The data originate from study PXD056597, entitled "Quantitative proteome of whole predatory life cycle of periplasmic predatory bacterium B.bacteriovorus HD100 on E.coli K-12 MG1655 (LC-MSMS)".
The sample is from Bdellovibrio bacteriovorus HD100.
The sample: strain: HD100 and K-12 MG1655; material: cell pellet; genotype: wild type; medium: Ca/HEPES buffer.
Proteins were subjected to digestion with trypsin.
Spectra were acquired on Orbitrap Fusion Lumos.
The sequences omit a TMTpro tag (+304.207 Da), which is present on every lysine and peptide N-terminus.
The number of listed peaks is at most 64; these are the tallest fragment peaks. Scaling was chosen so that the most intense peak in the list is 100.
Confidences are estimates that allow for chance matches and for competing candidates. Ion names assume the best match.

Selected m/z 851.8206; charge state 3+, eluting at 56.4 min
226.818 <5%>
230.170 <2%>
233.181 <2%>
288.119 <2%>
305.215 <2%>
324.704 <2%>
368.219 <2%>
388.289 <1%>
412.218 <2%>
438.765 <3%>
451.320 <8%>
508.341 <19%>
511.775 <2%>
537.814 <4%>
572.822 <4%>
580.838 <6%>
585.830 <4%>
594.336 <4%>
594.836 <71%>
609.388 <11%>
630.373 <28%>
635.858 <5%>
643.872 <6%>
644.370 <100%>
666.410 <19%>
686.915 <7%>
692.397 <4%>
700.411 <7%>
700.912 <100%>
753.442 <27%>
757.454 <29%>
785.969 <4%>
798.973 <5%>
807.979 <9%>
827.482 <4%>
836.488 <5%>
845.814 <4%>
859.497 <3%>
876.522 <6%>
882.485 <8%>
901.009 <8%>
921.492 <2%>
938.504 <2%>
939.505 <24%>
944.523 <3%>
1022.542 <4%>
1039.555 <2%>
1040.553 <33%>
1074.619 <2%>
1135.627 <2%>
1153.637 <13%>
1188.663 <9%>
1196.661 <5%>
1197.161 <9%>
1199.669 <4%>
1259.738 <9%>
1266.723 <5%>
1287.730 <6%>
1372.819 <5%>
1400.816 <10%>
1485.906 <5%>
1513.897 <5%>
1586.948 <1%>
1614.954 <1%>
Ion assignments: 451.320 y1, 508.341 y2, 609.388 y3, 666.410 y4, 753.442 y5, 882.485 y6, 939.505 y7, 1040.553 y8, 1153.637 y9, 1266.723 y10, 876.522 b5, 438.765 b5++, 1074.619 b7, 537.814 b7++, 1188.663 b8, 594.836 b8++, 1287.730 b9, 644.370 b9++, 1400.816 b10, 700.912 b10++, 1513.897 b11, 757.454 b11++, 1614.954 b12, 807.979 b12++, 836.488 b13++, 901.009 b14++, 944.523 b15++, 324.704 y4-H2O++, 368.219 y5-H2O++, 921.492 y7-H2O, 1022.542 y8-H2O, 511.775 y8-H2O++, 1135.627 y9-H2O, 859.497 b5-NH3, 585.830 b8-H2O++, 635.858 b9-NH3++, 692.397 b10-NH3++, 798.973 b12-H2O++, 827.482 b13-H2O++, 1259.738 a9, 1372.819 a10, 1485.906 a11, 1586.948 a12, 845.814 precursor-H2O+++, 288.119 internal TGE, 412.218 internal PTNV, 305.215 cleaved tag
Putative peptide: RVSQTPTNVLITGESGTGK, confident
Error: -0.8 ppm; Intensity explained: 86%; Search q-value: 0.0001; Protein match: Regulator protein pilR (pilR, Q6MMW0); Protein positions: 159-177; Taxon: Bdellovibrio bacteriovorus; Neutral mass: 2552.440 Da; Order not shown by the fragments: R1-T5, P6-T7